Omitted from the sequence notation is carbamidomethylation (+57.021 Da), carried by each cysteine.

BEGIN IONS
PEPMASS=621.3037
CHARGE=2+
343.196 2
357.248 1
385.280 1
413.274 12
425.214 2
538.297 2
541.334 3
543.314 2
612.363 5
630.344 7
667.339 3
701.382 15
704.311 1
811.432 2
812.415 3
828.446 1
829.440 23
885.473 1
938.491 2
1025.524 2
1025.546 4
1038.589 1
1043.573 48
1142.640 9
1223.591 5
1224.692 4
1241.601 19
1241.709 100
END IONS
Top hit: TDSGK(hib)EISYR
Match confidence: toss-up, 40%
Could also be: something unlisted, toss-up, 60%
Peak labels:
precursor	1241.601
y5	667.339
y8	1025.524
y3	425.214
y4	538.297
y7	938.491
b6	704.311

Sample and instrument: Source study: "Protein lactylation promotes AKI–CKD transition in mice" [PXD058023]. Biological source: Mus musculus. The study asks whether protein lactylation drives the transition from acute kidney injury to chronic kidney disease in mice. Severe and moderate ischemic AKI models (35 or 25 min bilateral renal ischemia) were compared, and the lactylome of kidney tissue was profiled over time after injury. Sample details: material: kidney. The enzyme used for digestion was trypsin. Instrument = timsTOF Pro. Peaks come from MaxQuant's processed lists, in which most multiply charged fragments are given as 1+.